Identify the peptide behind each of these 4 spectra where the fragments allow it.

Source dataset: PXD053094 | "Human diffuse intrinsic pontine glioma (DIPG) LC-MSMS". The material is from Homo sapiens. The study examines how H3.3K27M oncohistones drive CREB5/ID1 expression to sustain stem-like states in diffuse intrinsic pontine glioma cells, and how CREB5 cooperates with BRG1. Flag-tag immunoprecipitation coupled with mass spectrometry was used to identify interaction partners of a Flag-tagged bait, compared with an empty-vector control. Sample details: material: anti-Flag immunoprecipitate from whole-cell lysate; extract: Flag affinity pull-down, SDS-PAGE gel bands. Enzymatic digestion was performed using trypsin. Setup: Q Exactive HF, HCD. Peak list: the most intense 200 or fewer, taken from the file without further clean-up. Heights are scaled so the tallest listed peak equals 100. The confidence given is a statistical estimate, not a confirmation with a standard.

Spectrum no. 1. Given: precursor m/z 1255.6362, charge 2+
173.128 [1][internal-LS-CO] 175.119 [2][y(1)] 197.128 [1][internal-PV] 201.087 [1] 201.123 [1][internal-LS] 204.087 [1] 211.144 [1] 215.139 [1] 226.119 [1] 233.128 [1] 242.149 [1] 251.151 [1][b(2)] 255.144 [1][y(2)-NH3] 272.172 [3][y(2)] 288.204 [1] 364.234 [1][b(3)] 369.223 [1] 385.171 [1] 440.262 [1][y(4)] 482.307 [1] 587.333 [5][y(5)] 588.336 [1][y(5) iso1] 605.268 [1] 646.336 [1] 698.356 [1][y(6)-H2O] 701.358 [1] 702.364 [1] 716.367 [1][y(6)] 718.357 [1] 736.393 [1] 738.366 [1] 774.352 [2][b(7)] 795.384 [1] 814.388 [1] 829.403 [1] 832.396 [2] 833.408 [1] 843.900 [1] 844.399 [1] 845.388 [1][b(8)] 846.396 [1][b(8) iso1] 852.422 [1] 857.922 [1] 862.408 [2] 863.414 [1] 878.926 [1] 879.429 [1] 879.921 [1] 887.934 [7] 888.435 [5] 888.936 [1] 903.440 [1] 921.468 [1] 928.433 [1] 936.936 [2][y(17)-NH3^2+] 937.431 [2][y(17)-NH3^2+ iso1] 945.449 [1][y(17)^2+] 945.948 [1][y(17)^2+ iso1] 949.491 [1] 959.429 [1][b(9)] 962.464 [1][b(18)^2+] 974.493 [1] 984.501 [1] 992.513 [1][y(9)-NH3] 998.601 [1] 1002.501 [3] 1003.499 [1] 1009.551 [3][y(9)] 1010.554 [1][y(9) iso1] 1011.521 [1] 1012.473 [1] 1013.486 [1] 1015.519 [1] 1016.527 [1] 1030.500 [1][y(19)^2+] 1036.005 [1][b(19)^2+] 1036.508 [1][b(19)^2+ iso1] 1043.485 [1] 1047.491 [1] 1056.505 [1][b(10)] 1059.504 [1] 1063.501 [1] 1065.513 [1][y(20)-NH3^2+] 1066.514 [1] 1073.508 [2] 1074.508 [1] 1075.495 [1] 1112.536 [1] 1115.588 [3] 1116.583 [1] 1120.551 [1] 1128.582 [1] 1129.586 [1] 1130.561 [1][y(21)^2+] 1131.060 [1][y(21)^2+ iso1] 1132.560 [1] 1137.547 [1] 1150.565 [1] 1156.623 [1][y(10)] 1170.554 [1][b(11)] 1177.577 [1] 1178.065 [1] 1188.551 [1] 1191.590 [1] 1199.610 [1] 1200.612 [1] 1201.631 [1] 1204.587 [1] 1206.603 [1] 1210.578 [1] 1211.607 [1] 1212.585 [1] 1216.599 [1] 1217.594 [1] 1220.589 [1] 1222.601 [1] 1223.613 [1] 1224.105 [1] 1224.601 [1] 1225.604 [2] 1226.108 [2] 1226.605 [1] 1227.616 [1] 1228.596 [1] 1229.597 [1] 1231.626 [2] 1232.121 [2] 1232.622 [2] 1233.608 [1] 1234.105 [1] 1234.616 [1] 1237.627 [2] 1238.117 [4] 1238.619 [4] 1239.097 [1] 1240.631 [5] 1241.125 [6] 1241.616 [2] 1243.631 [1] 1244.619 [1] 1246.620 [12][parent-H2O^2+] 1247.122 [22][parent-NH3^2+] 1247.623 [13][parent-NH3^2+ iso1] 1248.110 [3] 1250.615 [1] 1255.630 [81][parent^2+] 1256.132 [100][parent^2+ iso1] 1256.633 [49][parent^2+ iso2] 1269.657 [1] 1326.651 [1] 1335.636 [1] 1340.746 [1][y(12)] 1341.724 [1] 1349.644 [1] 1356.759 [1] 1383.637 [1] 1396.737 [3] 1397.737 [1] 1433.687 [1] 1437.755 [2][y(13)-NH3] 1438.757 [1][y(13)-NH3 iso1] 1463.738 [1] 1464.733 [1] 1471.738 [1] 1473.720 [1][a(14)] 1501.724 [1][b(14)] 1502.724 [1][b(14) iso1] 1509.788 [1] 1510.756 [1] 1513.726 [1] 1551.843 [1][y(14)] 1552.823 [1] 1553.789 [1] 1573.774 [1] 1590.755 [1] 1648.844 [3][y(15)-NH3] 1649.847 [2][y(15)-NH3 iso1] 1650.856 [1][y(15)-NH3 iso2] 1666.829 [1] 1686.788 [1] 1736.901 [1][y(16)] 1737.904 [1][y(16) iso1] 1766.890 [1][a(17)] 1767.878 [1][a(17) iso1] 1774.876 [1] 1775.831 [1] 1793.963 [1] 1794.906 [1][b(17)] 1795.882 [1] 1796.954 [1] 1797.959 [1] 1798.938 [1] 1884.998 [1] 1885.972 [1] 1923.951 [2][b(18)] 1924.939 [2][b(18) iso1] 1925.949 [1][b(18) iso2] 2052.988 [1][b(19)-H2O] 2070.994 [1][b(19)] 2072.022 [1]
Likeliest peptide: LHLSGIDANPNALFPPVEFPAPR, carrying a potassium ion in place of a proton (+37.956 Da) at an undetermined site [fairly confident, 90%]
Source protein: Fatty acid synthase (FASN, P49327)
Taxon: Homo sapiens
Neutral mass: 2509.258 Da

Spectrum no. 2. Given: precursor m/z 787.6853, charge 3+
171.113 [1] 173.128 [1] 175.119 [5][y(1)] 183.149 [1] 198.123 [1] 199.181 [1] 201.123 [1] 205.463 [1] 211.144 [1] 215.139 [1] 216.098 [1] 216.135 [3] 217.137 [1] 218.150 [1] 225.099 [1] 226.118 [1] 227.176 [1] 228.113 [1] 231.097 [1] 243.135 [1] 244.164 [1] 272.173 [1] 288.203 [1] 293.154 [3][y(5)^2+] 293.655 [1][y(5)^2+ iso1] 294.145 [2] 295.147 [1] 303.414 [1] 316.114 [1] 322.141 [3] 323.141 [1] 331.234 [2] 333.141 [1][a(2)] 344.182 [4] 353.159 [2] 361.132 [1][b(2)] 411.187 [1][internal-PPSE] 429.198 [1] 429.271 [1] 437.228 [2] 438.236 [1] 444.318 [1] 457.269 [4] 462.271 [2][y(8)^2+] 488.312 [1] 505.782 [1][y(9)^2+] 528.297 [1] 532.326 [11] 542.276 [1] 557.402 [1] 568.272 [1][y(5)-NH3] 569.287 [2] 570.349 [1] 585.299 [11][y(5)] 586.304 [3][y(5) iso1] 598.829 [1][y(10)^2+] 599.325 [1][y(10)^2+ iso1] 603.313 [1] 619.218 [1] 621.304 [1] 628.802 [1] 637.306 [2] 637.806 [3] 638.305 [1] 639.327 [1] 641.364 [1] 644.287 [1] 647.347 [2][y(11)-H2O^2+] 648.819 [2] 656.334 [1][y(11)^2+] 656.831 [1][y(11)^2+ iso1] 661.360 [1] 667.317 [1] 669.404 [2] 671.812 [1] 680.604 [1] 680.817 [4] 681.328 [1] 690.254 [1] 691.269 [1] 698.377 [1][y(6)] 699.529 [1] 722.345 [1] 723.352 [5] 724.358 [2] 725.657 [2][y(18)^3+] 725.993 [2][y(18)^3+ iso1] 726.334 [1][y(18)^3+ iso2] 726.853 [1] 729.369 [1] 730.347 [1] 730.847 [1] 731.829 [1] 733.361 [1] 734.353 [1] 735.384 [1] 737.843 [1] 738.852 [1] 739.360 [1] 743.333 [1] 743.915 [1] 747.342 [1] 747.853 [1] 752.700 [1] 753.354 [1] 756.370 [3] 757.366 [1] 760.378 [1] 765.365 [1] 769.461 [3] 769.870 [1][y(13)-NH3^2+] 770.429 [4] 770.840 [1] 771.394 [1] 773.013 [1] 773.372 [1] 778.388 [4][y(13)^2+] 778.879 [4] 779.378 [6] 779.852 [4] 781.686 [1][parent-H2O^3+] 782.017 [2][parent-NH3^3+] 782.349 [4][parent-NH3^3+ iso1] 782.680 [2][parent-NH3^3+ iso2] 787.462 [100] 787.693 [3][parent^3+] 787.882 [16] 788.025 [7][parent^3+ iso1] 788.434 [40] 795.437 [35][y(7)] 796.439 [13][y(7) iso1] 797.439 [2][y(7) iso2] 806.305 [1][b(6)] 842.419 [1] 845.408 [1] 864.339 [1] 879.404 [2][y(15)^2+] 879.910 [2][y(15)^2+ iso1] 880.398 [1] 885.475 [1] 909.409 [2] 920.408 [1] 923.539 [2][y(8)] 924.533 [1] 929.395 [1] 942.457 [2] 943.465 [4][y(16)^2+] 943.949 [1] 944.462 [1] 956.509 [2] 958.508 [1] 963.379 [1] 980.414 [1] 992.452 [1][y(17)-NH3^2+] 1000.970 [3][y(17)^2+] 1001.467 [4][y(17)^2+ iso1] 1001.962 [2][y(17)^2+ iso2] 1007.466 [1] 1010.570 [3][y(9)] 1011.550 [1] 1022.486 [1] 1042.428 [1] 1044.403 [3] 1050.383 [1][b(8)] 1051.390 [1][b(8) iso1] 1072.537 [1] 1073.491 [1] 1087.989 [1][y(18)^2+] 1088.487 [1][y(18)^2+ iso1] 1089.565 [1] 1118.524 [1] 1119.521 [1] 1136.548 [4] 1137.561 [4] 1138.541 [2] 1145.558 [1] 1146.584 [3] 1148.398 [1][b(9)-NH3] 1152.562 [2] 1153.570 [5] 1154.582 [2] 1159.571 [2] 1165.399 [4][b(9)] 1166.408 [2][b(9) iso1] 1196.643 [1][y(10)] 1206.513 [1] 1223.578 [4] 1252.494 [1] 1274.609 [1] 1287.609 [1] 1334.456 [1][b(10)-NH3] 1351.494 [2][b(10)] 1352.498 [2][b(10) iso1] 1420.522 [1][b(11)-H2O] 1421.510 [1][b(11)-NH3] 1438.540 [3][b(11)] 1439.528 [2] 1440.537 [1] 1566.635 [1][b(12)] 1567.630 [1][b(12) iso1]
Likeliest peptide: WC(pam)DKSDEDDWSKPLPPSER [fairly confident, 90%]
Elemental formula: C102H149N27O36S
Error: -1.6 ppm
Source protein: ATP-dependent RNA helicase DDX3X (DDX3X, O00571)
Taxon: Homo sapiens
Neutral mass: 2360.034 Da
Residues the ladder does not order: S5-D6, E7-D8, P15-E18

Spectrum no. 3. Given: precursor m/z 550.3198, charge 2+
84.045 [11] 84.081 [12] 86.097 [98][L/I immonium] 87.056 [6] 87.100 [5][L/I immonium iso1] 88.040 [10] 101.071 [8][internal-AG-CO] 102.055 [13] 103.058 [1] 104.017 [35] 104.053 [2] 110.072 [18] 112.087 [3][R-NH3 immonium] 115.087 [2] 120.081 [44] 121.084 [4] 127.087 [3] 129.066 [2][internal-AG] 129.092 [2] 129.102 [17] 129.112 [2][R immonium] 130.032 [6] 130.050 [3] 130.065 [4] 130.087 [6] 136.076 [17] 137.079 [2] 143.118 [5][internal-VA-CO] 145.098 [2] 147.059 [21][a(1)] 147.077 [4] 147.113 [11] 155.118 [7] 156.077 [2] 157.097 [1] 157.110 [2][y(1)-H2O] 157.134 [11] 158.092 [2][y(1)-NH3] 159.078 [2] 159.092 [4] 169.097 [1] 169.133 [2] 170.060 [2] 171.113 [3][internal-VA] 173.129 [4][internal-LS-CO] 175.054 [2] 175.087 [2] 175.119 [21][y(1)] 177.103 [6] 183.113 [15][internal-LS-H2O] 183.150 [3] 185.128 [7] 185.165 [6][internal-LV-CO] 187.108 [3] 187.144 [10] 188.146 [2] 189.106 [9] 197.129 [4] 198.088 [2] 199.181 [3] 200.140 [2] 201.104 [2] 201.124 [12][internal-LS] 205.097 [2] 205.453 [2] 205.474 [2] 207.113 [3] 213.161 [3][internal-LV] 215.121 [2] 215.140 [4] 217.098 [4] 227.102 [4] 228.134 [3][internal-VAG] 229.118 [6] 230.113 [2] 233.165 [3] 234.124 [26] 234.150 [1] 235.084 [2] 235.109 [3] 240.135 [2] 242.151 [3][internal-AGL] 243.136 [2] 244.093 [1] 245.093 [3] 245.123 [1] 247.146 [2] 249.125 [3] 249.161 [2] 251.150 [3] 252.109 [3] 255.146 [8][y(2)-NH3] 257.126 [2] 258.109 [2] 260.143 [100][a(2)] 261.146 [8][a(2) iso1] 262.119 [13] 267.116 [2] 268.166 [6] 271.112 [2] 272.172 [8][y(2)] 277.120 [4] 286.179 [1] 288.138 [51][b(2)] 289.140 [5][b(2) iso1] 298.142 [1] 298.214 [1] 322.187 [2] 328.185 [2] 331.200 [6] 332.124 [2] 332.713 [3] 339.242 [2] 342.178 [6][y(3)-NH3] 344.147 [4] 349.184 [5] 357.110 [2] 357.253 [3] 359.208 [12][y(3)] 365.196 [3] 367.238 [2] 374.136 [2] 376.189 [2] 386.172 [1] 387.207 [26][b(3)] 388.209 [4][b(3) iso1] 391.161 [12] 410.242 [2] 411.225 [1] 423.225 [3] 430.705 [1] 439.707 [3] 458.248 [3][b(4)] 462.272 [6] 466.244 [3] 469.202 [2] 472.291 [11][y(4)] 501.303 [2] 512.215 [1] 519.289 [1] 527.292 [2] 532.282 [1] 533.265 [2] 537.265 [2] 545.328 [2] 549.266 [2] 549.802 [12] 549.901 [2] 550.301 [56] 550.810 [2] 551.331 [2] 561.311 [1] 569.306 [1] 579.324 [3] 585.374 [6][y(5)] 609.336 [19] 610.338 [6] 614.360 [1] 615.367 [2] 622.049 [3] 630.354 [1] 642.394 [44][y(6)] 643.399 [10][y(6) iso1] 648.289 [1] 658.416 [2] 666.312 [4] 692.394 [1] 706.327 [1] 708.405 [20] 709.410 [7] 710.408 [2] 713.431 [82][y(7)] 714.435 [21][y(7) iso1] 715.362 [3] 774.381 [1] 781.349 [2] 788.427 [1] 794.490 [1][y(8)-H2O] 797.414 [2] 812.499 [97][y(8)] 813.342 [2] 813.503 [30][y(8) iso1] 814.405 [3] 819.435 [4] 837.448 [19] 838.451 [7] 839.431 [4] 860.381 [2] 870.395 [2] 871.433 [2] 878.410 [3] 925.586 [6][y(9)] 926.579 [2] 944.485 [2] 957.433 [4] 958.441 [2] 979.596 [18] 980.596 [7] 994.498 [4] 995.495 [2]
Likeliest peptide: C(pam)LVAGLLSPR [fairly confident, 90%]
Elemental formula: C48H86N14O13S
Error: +2.8 ppm
Source protein: Protein ELYS (AHCTF1, Q8WYP5)
Taxon: Homo sapiens
Neutral mass: 1098.625 Da
Residues the ladder does not order: none

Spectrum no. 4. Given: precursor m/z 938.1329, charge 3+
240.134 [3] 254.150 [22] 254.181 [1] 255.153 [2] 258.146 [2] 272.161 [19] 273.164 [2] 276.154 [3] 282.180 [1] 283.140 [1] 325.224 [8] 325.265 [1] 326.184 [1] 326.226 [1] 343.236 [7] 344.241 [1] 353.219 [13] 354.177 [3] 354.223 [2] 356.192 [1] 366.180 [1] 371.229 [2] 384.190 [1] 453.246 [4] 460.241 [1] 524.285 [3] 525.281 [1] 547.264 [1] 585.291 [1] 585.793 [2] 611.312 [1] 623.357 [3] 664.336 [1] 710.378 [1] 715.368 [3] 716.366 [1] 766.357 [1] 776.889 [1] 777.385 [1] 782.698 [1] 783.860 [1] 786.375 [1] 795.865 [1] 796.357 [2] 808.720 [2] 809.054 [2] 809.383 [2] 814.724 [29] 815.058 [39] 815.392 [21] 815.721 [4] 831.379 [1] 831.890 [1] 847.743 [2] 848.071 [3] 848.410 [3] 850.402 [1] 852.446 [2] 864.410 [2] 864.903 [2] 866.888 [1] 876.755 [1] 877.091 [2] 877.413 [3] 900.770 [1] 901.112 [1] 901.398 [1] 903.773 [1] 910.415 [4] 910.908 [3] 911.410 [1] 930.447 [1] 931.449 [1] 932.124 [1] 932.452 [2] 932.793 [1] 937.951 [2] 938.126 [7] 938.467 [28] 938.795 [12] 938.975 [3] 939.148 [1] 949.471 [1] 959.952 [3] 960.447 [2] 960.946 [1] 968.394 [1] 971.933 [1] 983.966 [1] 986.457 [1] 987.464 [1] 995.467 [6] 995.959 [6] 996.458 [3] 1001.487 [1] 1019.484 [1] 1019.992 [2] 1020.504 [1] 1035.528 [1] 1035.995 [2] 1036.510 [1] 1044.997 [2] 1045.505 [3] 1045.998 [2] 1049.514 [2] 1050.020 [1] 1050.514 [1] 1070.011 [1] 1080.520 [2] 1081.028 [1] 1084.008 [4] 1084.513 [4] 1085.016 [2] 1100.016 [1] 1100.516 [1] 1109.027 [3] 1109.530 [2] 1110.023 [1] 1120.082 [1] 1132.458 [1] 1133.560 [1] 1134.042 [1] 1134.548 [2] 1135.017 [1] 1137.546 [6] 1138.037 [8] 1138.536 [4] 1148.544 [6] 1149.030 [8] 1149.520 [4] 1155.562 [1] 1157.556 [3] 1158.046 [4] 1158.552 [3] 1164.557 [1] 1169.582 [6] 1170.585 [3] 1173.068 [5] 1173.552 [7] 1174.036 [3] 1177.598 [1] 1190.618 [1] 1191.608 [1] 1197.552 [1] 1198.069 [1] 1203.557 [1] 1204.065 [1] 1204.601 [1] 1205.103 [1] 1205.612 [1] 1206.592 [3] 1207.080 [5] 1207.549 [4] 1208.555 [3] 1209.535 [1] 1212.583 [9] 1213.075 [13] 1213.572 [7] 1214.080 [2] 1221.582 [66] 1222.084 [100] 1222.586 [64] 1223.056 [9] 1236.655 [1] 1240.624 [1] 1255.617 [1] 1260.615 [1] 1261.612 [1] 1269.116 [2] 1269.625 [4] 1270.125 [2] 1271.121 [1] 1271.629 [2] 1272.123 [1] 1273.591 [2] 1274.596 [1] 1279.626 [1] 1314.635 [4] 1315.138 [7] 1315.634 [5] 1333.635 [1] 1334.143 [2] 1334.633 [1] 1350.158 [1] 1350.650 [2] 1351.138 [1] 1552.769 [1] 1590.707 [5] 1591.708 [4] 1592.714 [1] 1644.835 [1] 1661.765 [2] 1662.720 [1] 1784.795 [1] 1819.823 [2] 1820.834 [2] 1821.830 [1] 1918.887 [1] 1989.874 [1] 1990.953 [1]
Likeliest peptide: no confident match
Neutral mass: 2811.377 Da